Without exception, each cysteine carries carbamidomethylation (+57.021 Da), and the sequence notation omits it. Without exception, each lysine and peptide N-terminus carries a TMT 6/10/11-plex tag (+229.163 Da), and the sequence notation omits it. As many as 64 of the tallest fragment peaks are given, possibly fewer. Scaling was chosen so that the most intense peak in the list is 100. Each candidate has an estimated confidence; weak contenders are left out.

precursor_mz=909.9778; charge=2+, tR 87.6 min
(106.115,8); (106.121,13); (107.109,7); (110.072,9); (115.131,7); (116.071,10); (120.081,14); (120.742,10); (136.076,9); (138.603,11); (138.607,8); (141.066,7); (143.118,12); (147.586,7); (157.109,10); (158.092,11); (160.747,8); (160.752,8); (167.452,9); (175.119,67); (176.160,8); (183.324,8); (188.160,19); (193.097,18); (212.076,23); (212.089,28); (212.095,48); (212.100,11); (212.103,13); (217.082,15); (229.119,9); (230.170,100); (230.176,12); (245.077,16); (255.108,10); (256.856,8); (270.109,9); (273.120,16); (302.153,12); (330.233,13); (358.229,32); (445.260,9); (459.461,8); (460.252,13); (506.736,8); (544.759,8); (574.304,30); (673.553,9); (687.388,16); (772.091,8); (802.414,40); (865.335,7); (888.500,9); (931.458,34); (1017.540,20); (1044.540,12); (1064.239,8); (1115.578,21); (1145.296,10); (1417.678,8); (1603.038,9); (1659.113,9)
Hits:
#1 QSELDELAMLGIDR: firm, 99%
Chemical formula: C74[13C]4H132N19[15N]O27S; Precursor mass error: +0.8 ppm; Explained intensity: 48%; Bond coverage: 10 of 13; Taxon: Drosophila melanogaster; Precursor neutral mass: 1817.941 Da; Stretches of unproven order: M9-L10, G11-D13
Fragment annotation: 175.119: y1 +R, 460.252: y4 +GID, 888.500: y8, 1017.540: y9 +E, 358.229: b1 +Q, 445.260: b2 +S, 574.304: b3 +E, 687.388: b4 +L, 802.414: b5 +D, 931.458: b6 +E, 1044.540: b7 +L, 1115.578: b8 +A, 157.109: y1-H2O, 158.092: y1-NH3, 273.120: y2-NH3, 330.233: a1, 302.153: int(MLG), 230.170: tag ion

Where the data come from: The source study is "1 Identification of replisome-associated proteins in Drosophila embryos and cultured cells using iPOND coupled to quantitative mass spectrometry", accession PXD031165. The sample comes from Drosophila melanogaster. Protein digestion was performed with trypsin. Fragment ions were generated by HCD.